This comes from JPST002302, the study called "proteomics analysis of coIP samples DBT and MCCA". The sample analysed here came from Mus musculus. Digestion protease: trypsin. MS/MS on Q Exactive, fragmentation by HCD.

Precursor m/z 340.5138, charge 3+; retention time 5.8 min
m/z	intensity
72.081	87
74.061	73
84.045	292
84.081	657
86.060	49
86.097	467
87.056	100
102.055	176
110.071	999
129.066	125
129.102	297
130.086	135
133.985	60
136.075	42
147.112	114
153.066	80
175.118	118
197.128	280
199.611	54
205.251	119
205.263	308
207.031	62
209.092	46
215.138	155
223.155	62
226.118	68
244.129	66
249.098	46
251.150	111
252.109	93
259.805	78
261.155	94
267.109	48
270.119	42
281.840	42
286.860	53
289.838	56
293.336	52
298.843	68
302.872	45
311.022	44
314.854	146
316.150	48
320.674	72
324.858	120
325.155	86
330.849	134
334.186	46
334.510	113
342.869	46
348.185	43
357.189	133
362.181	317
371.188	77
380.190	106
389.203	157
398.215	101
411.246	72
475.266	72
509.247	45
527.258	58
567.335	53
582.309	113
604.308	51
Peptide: EIHLEHNK - 99%
Mods: none
Formula: C44H70N14O14
Theoretical neutral mass: 1018.5196 Da
Precursor error: -0.0 ppm
Backbone bonds with an ion: 6 of 7
Protein: Asporin (Aspn, Q99MQ4)
Taxon: Mus musculus
Ion assignments: 74.06 [y1^2], 84.05 [immonium E-18], 84.08 [immonium K-17], 86.10 [immonium L/I], 87.06 [immonium N], 102.06 [a1], 110.07 [immonium H], 129.10 [y1-18], 130.09 [y1-17], 147.11 [y1], 199.61 [y3^2], 215.14 [a2], 223.16 [internal IH-28], 244.13 [y2-17], 249.10 [internal EH-18], 251.15 [internal IH], 252.11 [internal HN], 259.81 [y6^3], 261.16 [y2], 267.11 [internal EH], 320.67 [y5^2], 334.51 [precursor-18^3], 362.18 [b3-18], 371.19 [b6-18^2], 380.19 [b3], 389.20 [y6^2], 398.22 [y3], 475.27 [b4-18], 509.25 [y4-18], 527.26 [y4], 604.31 [b5-18]